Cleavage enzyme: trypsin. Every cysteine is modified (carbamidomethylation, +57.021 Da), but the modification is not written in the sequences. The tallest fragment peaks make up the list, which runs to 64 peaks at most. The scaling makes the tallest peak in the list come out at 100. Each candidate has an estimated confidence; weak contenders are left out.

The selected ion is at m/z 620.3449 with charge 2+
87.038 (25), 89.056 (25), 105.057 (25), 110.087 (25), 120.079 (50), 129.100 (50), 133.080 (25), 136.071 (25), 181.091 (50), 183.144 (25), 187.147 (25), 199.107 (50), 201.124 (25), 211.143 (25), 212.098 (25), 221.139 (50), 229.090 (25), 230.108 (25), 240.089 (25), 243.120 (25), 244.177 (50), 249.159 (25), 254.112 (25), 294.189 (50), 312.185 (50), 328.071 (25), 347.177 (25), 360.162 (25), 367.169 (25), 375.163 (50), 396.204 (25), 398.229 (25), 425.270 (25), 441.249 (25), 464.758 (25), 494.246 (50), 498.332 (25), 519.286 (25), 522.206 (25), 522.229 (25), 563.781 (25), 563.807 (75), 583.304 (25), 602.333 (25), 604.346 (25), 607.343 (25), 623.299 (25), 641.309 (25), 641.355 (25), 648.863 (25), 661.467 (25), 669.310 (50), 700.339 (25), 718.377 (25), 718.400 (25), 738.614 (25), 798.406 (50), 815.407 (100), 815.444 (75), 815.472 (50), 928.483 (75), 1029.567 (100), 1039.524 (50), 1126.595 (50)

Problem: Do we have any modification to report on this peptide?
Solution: Negative.

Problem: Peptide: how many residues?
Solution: A total of 10 residues.

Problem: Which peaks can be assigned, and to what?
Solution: 441.249 y3 +FFK, 815.407 y6 +PNY, 928.483 y7 +L, 464.758 y7^2, 1126.595 y9 +PT, 563.807 y9^2, 211.143 b2 +IP, 425.270 b4 +TL, 120.079 immonium F

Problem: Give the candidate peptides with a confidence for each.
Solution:
1. IPTLPNYFFK | 98%